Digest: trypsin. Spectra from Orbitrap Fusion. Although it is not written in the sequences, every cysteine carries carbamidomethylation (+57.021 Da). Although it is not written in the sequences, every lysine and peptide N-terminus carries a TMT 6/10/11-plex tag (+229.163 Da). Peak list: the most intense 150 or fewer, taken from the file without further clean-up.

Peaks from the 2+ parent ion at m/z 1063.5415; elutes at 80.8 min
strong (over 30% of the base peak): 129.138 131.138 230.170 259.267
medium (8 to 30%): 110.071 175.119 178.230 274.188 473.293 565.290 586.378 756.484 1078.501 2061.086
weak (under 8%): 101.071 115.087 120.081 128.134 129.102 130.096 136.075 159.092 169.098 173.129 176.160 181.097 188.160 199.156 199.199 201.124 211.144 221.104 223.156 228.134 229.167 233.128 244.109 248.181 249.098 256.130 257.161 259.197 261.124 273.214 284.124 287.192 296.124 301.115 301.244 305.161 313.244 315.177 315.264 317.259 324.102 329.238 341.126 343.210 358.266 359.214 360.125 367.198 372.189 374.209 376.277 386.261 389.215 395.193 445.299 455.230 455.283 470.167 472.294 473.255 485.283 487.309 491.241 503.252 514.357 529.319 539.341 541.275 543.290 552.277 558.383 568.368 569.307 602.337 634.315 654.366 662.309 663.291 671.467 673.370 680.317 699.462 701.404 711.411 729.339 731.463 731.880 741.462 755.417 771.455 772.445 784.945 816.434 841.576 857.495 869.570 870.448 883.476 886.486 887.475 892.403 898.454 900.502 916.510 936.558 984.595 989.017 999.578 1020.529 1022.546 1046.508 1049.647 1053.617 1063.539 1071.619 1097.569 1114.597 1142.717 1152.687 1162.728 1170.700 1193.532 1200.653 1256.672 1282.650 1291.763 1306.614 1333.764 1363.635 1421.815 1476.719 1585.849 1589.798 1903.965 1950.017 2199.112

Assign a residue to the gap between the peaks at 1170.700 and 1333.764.
The spacing of 163.064 matches tyrosine (Y), whose residue mass is 163.063.

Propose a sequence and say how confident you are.
#1 GVSLLGIDSVYCPM[Oxidation]DVR (confidence 99%)

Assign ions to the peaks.
129.14  tag reporter
131.14  tag reporter
230.17  whole tag
274.19  y2
473.29  b3
586.38  b4
175.12  y1
1078.50  y9-CH4SO
756.48  b6
984.60  b8
386.26  b2
287.19  b1
558.38  a4
699.46  b5
358.27  a2
136.08  Y immonium
1071.62  b9
1363.64  y12-CH4SO
869.57  b7
1193.53  y10-CH4SO
1053.62  b9-H2O
257.16  y2-NH3
1170.70  b10
569.31  y5-CH4SO
445.30  a3
568.37  b4-H2O
671.47  a5
1152.69  b10-H2O
259.20  a1
455.28  b3-H2O
389.22  y3
1476.72  y13-CH4SO
841.58  a7
1333.76  b11
128.13  tag reporter
729.34  y6-CH4SO
1589.80  y14-CH4SO
372.19  y3-NH3
892.40  y7-CH4SO
1306.61  y11-CH4SO
360.13  int. PM[Oxidation]D

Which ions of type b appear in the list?
b1, b2, b3, b4, b5, b6, b7, b8, b9, b10 and b11.

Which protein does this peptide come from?
Putative quinone oxidoreductase YhfP (yhfP, O07615), residues 265 to 281.

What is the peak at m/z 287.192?
You are looking at b1 at m/z 287.192, which corresponds to the first residue (G), charge 1+.